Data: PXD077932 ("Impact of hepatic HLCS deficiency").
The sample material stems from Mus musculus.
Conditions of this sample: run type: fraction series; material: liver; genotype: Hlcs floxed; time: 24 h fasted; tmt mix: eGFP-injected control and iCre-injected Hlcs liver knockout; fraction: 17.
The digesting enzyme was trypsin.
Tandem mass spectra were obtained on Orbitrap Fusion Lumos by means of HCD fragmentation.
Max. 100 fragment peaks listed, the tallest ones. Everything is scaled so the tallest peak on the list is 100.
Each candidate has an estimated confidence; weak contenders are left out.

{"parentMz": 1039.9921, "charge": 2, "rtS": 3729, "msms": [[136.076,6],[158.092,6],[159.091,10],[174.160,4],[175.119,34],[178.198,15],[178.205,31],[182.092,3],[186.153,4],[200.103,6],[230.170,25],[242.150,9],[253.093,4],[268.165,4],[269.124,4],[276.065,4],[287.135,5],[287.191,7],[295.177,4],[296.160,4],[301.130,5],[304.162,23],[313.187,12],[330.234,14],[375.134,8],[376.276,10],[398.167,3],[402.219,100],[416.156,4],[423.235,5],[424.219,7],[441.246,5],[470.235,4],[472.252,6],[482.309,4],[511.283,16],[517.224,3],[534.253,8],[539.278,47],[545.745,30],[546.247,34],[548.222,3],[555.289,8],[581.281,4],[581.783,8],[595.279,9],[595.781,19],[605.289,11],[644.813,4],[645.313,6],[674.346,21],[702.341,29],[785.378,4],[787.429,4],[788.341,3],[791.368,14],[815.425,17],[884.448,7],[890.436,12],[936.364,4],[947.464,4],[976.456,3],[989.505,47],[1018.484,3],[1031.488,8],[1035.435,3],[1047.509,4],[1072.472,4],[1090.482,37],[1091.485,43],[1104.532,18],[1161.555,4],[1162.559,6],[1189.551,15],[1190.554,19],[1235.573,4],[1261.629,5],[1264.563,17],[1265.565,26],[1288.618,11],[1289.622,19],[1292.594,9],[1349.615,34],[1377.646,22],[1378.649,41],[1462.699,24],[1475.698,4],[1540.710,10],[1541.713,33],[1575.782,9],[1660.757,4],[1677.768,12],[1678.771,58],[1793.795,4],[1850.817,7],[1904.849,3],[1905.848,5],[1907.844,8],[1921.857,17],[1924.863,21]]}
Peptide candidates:
  [TMT6plex]-GDHYLC[Carbamidomethyl]DVVWATEER (99%)
Modified residues: a TMT 6/10/11-plex tag on the N-terminus and carbamidomethylation on C6; Monoisotopic mass: 2077.9730 Da; Precursor error: -1.6 ppm; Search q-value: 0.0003; Organism: Mus musculus
Ions assigned:
m/z 402.219: b2
m/z 989.505: y8
m/z 539.278: b3
m/z 1091.485: b7 isotope
m/z 1090.482: b7
m/z 546.247: b7++ isotope
m/z 175.119: y1
m/z 545.745: b7++
m/z 702.341: b4
m/z 1265.565: y10 isotope
m/z 230.170: whole tag
m/z 304.162: y2
m/z 1377.646: y11
m/z 674.346: a4
m/z 1190.554: b8 isotope
m/z 1104.532: y9
m/z 815.425: b5
m/z 1264.563: y10
m/z 511.283: a3
m/z 1189.551: b8
m/z 791.368: y6
m/z 1677.768: y13
m/z 890.436: y7
m/z 605.289: y5
m/z 1288.618: b9
m/z 159.091: imm(W)
m/z 1540.710: y12
m/z 595.279: b8++
m/z 1031.488: parent-NH3++
m/z 534.253: y4
m/z 375.134: C[Carbamidomethyl]DV internal
m/z 287.191: b1
m/z 136.076: imm(Y)
m/z 645.313: b9++ isotope
m/z 158.092: y1-NH3
m/z 287.135: y2-NH3
m/z 301.130: HY internal
m/z 276.065: C[Carbamidomethyl]D internal
m/z 787.429: a5
m/z 253.093: DH internal
m/z 644.813: b9++
m/z 1161.555: a8
m/z 1072.472: b7-H2O
m/z 416.156: DHY internal
m/z 517.224: y4-NH3